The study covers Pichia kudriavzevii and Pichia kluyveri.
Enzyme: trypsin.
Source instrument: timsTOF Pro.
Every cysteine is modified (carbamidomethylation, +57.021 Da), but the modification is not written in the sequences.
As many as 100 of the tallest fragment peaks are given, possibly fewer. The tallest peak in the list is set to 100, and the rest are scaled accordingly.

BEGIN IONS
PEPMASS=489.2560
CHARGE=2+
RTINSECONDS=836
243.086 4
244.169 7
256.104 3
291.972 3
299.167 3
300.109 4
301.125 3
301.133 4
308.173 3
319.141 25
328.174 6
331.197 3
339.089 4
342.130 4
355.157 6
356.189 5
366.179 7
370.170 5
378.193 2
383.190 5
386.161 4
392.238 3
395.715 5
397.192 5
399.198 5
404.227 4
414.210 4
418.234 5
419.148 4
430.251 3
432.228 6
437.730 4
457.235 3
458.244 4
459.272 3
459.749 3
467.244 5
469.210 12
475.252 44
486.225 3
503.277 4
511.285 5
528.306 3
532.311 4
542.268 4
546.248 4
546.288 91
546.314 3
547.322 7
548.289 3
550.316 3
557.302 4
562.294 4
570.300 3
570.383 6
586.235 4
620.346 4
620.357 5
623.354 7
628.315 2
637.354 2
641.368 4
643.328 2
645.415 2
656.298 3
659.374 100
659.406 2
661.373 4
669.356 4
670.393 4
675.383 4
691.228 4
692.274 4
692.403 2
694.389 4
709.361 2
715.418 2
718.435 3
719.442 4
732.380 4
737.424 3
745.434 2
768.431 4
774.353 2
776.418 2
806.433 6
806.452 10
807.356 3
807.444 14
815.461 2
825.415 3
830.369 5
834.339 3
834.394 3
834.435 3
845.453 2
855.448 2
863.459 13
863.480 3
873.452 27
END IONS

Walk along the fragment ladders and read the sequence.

Precursor (2+) at m/z 489.2560: neutral mass 976.497 Da.

For the y series, read from the C-terminus and start from water plus a proton (19.018):
y2 244.169: +225.151 = a gap, perhaps K + P
y3 331.197: +87.028 = S
y4 418.234: +87.037 = S
y5 475.252: +57.018 = G
y6 546.288: +71.036 = A
y7 659.374: +113.086 = L/I
y8 806.433: +147.059 = F
y9 863.459: +57.026 = G
From the last y ion to the intact peptide (MH+): 114.05 = N

b ions read from the N-terminal end; the starting point is a proton (1.007):
b? 319.141: +318.134 = a stretch of undetermined residues
b? 432.228: +113.087 = L/I

Reading, N- to C-terminus: NGFLAGSS[225.151 Da] (unresolved stretches are given as masses). Read L as L or I.

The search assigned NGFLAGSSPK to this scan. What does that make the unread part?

Gap 225.151 -> PK (225.148)
Calculated mass 976.498 Da; observed 976.497 Da.

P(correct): 99%
Peak annotations:
244.169,y2
331.197,y3
418.234,y4
475.252,y5
546.288,y6
659.374,y7
806.433,y8
863.459,y9
319.141,b3
432.228,b4
457.235,y5-H2O
641.368,y7-H2O
845.453,y9-H2O
301.133,b3-H2O
414.210,b4-H2O
542.268,b6-H2O
404.227,a4